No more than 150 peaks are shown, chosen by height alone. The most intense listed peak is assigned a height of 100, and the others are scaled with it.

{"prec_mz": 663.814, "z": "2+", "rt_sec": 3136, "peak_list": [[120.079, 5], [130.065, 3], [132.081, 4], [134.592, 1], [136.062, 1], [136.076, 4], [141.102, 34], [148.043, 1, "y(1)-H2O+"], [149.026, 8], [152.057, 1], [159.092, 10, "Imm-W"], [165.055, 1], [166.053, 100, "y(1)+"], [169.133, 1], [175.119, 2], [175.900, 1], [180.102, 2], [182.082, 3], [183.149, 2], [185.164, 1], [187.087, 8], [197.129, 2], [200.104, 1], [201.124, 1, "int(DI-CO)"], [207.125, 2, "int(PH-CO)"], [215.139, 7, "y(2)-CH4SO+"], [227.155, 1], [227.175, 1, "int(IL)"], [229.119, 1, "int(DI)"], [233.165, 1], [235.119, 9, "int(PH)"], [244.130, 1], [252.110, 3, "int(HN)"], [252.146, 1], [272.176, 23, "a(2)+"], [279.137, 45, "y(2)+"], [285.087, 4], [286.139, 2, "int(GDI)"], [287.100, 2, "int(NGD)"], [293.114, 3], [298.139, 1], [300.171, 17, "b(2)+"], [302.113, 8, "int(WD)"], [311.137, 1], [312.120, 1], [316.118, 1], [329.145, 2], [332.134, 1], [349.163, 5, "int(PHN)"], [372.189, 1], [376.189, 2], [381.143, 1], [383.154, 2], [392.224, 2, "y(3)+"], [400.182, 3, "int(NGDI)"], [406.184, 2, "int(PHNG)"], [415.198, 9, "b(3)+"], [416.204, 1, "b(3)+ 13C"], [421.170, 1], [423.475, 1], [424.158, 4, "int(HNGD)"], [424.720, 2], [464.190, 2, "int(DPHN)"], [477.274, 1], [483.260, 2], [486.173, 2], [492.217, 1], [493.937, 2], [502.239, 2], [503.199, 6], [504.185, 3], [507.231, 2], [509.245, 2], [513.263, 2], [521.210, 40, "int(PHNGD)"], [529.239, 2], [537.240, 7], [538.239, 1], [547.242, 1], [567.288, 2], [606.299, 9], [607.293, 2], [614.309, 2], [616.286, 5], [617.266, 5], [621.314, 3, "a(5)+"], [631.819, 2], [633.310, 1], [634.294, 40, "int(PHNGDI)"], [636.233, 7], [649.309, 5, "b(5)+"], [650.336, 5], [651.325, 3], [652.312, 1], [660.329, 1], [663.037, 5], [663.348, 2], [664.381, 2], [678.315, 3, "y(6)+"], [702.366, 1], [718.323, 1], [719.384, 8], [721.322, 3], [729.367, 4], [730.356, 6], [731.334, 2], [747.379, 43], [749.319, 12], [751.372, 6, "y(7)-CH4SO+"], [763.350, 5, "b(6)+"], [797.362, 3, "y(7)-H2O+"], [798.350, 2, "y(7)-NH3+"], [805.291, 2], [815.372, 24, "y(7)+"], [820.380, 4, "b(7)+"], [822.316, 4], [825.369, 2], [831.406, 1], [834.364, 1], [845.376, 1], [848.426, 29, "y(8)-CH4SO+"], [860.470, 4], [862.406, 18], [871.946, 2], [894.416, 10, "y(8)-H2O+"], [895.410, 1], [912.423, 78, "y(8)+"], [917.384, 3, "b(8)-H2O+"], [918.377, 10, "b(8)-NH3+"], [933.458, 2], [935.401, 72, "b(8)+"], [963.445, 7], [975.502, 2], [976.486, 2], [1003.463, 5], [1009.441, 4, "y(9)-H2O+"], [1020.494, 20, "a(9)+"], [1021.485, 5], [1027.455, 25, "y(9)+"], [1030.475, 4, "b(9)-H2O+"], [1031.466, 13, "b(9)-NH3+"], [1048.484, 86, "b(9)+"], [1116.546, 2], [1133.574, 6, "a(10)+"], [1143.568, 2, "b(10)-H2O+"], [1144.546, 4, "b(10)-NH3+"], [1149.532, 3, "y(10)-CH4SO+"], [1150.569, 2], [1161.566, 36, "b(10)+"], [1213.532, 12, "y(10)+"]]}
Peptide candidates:
1. IWDPHNGDILM(+15.99), 99%
Modified residues: oxidation on M11
Elemental formula: C59H87N15O18S
Monoisotopic mass: 1325.6074 Da
Intensity explained: 70%
Species: Homo sapiens
Observed mass: 1325.613 Da

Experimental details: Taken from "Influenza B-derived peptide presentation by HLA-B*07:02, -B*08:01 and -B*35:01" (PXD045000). The sample comes from Homo sapiens. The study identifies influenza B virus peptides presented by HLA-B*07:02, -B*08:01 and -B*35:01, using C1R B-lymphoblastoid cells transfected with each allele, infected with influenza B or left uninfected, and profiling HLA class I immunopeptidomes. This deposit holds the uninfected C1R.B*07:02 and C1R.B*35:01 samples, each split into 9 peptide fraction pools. The sample: strain: C1R.B*35:01; material: B-lymphoblastoid cells; genotype: transfected with HLA-B*35:01; treatment: uninfected; extract: HLA class I peptides immunopurified with W6/32 antibody; fraction: pool 6. These peptides were analyzed without prior protease digestion. Acquisition was done on Q Exactive.